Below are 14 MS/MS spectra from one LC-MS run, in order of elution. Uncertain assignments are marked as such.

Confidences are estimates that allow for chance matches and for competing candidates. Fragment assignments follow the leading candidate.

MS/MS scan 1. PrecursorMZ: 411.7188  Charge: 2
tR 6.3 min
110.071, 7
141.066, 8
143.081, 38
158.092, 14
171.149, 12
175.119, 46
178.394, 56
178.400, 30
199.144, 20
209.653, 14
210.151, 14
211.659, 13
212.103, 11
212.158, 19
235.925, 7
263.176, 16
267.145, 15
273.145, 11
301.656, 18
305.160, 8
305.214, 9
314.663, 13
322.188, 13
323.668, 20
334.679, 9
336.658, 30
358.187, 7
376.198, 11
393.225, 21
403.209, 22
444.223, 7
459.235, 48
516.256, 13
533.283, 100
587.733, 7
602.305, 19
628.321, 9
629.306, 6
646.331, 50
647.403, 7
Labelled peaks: -
Candidate sequences: unidentified

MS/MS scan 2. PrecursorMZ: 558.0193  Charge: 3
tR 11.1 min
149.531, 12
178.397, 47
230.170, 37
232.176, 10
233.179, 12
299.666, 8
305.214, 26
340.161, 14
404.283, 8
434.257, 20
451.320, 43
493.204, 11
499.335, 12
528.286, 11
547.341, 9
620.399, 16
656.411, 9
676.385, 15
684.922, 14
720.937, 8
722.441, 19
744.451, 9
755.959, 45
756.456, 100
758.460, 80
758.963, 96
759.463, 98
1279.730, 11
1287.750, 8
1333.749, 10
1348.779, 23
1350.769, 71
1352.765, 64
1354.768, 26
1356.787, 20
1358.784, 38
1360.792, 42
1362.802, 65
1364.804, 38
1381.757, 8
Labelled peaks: -
Candidate sequences: unknown

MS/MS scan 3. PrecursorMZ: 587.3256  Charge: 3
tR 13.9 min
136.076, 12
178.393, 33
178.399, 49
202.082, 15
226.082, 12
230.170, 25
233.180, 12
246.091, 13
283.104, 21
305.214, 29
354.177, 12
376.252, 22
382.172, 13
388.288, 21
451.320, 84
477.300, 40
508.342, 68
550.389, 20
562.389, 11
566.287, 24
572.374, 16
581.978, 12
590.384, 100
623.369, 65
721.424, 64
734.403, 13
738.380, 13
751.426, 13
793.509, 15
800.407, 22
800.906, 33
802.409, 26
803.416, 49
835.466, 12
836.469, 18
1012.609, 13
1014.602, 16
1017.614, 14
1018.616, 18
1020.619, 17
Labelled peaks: 202.082 [int. NS] | 246.091 [int. MN] | 305.214 [intact tag] | 376.252 [b1] | 451.320 [y1] | 477.300 [b2] | 508.342 [y2] | 562.389 [a3] | 572.374 [b3-H2O] | 590.384 [b3] | 623.369 [y3] | 721.424 [b4] | 734.403 [y4-NH3] | 751.426 [y4] | 835.466 [b5]
Candidate sequences: {"[TMTpro]-ATLMNSSQDGK[TMTpro]": 0.90}

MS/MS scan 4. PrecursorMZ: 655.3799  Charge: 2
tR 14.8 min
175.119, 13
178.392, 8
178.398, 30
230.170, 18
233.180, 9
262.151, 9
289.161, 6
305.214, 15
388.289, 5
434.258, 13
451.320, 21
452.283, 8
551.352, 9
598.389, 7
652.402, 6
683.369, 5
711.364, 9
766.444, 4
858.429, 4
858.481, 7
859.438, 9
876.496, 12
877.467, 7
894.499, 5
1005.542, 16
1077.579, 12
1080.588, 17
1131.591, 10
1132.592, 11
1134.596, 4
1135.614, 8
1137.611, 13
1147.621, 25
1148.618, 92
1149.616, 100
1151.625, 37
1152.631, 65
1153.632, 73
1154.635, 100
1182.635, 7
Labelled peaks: 175.119 [y1] | 305.214 [intact tag] | 452.283 [b1] | 551.352 [b2] | 652.402 [b3] | 766.444 [b4] | 858.481 [y7] | 876.496 [b5-H2O] | 877.467 [b5-NH3] | 894.499 [b5] | 1005.542 [b6-NH3]
Candidate sequences: {"[TMTpro]-FVTNQQLR": 0.90}

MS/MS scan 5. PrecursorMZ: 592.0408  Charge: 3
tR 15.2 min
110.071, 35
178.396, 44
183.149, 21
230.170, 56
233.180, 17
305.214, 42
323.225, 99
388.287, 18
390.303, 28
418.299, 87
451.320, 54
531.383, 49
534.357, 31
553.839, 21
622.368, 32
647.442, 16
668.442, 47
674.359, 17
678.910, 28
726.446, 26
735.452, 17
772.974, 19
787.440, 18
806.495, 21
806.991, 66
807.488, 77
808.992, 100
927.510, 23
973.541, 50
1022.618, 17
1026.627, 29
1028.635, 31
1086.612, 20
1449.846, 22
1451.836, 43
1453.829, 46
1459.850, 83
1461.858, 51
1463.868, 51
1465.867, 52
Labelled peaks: 110.071 [imm. H] | 305.214 [intact tag] | 390.303 [a1] | 418.299 [b1] | 451.320 [y1] | 531.383 [b2] | 534.357 [y2-H2O] | 553.839 [y8++] | 622.368 [y9++] | 647.442 [y3-H2O] | 668.442 [b3] | 678.910 [y10++]
Candidate sequences: {"[TMTpro]-LLHTAATPITK[TMTpro]": 0.55}

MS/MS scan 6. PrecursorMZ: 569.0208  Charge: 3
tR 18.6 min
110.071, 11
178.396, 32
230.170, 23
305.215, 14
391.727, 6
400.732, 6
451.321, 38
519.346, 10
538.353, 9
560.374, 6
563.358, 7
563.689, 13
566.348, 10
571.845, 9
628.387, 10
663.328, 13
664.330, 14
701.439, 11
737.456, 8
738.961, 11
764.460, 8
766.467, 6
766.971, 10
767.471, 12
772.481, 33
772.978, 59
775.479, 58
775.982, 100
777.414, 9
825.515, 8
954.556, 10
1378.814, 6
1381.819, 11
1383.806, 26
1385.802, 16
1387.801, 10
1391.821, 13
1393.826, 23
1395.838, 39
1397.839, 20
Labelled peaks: -
Candidate sequences: unidentified

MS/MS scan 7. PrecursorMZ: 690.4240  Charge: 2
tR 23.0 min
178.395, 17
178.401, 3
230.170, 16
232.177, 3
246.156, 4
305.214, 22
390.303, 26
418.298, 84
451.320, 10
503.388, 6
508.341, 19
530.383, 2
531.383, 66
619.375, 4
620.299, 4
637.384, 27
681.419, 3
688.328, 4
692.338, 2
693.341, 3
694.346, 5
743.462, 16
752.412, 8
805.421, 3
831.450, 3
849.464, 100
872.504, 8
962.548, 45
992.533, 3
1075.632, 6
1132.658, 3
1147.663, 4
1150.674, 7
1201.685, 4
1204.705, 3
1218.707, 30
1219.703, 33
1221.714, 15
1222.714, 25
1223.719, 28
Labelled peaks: 305.214 [intact tag] | 390.303 [a1] | 418.298 [b1] | 451.320 [y1] | 503.388 [a2] | 531.383 [b2] | 619.375 [y3-H2O] | 637.384 [y3] | 681.419 [parent-H2O++] | 743.462 [b4] | 752.412 [y4] | 831.450 [y5-H2O] | 849.464 [y5] | 962.548 [y6]
Candidate sequences: {"[TMTpro]-IIPDADK[TMTpro]": 0.80}

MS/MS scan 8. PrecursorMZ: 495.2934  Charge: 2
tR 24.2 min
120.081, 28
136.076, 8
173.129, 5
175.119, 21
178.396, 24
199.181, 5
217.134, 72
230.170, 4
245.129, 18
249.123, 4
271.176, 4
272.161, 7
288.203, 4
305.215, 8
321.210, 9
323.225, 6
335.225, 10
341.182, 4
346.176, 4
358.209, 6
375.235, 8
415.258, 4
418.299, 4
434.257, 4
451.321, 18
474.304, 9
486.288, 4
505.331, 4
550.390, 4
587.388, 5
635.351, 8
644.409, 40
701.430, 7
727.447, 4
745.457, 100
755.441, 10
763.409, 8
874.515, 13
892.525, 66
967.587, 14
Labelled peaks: -
Candidate sequences: unknown

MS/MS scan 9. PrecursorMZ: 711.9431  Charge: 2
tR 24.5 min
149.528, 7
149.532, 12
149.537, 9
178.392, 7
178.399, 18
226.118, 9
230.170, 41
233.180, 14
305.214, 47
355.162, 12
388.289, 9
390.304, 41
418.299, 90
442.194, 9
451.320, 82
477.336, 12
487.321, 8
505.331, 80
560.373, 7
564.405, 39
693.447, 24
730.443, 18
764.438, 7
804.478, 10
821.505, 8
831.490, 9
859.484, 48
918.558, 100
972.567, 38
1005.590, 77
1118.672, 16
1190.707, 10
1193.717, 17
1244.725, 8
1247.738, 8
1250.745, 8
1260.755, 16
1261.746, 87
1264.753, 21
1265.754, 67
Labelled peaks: 226.118 [int. PQ] | 305.214 [intact tag] | 355.162 [int. PQE] | 390.304 [a1] | 418.299 [b1] | 442.194 [int. SPQE] | 451.320 [y1] | 477.336 [a2] | 487.321 [b2-H2O] | 505.331 [b2] | 564.405 [y2] | 693.447 [y3] | 730.443 [b4] | 804.478 [y4-NH3] | 821.505 [y4] | 831.490 [a5] | 859.484 [b5] | 918.558 [y5] | 972.567 [b6] | 1005.590 [y6]
Candidate sequences: {"[TMTpro]-LSPQELK[TMTpro]": 0.98}

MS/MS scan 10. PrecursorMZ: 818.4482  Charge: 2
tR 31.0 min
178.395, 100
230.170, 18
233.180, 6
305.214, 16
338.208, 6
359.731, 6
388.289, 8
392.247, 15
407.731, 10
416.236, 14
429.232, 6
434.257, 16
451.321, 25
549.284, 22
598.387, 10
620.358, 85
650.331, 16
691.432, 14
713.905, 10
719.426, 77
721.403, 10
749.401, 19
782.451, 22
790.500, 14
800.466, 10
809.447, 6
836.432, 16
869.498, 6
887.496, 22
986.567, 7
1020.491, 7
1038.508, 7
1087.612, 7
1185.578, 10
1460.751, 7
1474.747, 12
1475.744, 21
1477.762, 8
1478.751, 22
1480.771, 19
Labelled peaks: -
Candidate sequences: no confident match

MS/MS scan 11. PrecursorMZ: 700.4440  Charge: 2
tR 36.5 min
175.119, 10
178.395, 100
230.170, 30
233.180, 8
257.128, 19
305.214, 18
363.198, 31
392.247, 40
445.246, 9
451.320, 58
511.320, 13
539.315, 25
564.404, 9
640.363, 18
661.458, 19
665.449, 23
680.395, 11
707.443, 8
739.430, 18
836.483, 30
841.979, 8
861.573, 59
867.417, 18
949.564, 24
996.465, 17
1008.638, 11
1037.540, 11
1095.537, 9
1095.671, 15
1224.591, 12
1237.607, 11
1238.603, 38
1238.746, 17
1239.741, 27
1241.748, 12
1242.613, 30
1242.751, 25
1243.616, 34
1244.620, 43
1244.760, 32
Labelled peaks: 305.214 [intact tag] | 392.247 [b1] | 445.246 [int. FTVP] | 451.320 [y1] | 511.320 [a2] | 539.315 [b2] | 564.404 [y2] | 640.363 [b3] | 661.458 [y3] | 739.430 [b4] | 836.483 [b5] | 861.573 [y5] | 949.564 [b6] | 1008.638 [y6]
Candidate sequences: {"[TMTpro]-SFTVPIK[TMTpro]": 0.90}

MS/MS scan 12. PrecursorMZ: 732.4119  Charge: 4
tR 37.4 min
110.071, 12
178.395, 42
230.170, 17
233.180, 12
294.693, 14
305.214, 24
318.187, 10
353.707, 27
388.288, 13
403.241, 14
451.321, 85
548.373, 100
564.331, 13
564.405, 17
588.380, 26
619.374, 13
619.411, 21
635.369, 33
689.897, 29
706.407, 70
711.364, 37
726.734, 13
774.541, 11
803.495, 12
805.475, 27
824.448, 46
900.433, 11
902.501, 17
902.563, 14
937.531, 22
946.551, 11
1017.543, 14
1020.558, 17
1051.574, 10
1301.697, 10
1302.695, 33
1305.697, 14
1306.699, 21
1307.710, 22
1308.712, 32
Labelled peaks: -
Candidate sequences: unassigned
Seems to contain ions of: [TMTpro]-YENIINQIDAQHK[TMTpro] [z=3] - 451.321 [y1] | 588.380 [y2] | 711.364 [b3] | 824.448 [b4] | 902.501 [y5] | 937.531 [b5] | 1051.574 [b6]

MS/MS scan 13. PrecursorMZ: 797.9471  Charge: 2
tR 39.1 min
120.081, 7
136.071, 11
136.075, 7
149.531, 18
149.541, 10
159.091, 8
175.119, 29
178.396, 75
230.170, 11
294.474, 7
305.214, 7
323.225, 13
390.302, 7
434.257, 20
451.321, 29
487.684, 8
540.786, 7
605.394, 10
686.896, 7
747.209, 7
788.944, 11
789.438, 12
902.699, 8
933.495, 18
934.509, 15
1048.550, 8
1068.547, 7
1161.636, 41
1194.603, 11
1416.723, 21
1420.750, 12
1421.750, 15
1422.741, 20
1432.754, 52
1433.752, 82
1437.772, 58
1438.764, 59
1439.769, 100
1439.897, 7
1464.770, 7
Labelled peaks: 120.081 [imm. F] | 175.119 [y1] | 305.214 [intact tag] | 434.257 [b1] | 788.944 [parent-H2O++] | 789.438 [parent-NH3++] | 933.495 [b6] | 934.509 [y8] | 1048.550 [y9] | 1161.636 [y10] | 1194.603 [b8]
Candidate sequences: {"[TMTpro]-ELNGTNFNLLR": 0.90}

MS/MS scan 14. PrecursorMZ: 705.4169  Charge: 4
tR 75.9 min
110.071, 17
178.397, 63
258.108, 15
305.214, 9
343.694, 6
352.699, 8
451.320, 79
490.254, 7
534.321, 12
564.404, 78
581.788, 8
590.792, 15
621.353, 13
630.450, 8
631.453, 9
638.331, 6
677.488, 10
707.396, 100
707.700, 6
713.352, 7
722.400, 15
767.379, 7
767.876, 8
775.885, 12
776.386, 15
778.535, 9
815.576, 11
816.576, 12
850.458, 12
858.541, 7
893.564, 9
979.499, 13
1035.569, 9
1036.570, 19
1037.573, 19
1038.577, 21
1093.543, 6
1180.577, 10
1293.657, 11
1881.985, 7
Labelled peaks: -
Candidate sequences: unassigned

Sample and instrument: Taxonomy: Saccharomyces cerevisiae. The study profiles proteome and phosphoproteome changes during S-phase progression and mitotic arrest in budding yeast. Triplicate cultures were synchronized in G1 with alpha factor and released into fresh medium (harvested at 30 and 40 min, early and late S-phase) or into nocodazole (harvested at 90 min, mitotic arrest). Samples were multiplexed with TMT isobaric tags. Sample conditions: strain: W303; material: cells; genotype: wild type; medium: YEPD (yeast extract, peptone, glucose); method: TMT isobaric labelling. Peptides were produced with trypsin as the protease. Ions fragmented via HCD.